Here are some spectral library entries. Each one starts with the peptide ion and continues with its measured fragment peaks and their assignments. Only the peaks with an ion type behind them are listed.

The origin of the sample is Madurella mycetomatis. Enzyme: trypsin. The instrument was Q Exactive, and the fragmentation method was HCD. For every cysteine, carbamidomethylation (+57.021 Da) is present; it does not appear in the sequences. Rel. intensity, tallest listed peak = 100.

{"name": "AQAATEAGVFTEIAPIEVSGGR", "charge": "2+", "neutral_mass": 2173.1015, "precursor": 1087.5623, "mass": [1832.936,1732.889,1731.883,1602.855,1531.807,1474.779,1375.716,1228.649,1127.618,998.566,885.479,814.440,797.416,604.307,554.256,475.263,426.198,376.193,342.178,340.186,271.139,200.103,183.076], "rel_int": [12.8,15.1,12.6,31.0,61.5,15.7,100.0,41.4,24.3,36.9,67.5,70.2,10.5,11.0,12.5,25.8,12.3,17.8,9.8,17.1,39.9,74.0,20.1], "ion": ["y18","y17 isotope","y17","y16","y15","y14","y13","y12","y11","y10","y9","y8","y8-NH3","y6","b6-H2O","y5","b5-NH3","y4","b4","int PIE","b3","b2","b2-NH3"]}
Posterior probability: 0.99